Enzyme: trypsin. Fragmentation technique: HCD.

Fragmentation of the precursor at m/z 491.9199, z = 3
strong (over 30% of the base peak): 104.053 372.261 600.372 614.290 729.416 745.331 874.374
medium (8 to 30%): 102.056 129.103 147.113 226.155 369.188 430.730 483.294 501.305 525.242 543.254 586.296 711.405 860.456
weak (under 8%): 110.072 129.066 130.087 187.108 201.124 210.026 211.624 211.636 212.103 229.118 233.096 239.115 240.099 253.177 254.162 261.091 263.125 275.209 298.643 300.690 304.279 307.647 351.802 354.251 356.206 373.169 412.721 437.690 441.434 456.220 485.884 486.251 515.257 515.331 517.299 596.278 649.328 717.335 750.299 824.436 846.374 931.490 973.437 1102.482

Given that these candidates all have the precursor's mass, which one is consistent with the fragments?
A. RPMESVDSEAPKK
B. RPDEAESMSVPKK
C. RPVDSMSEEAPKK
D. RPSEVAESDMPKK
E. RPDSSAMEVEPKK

Pick E, RPDSSAMEVEPKK. b and y ions matched: 5 for A, 6 for B, 5 for C, 5 for D and 22 for E.

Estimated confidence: firm, 99%
Peak annotations:
614.290 → b6
729.416 → y6
372.261 → y3
600.372 → y5
104.053 → M immonium
745.331 → b7
874.374 → b8
543.254 → b5
226.155 → PK internal
102.056 → E immonium
483.294 → y4-H2O
860.456 → y7
586.296 → a6
501.305 → y4
525.242 → b5-H2O
711.405 → y6-H2O
129.103 → y1-H2O
430.730 → y7++
147.113 → y1
369.188 → b3
356.206 → y6-H2O++
261.091 → ME internal
437.690 → b8++
717.335 → a7
254.162 → b2
1102.482 → b10
275.209 → y2
201.124 → EV-CO internal
298.643 → b6-H2O++
300.690 → y5++
233.096 → ME-CO internal
307.647 → b6++
596.278 → b6-H2O
354.251 → y3-H2O
130.087 → y1-NH3
515.257 → a5
973.437 → b9
229.118 → EV internal
373.169 → b7++
456.220 → b4
263.125 → b5-H2O++
931.490 → y8
846.374 → a8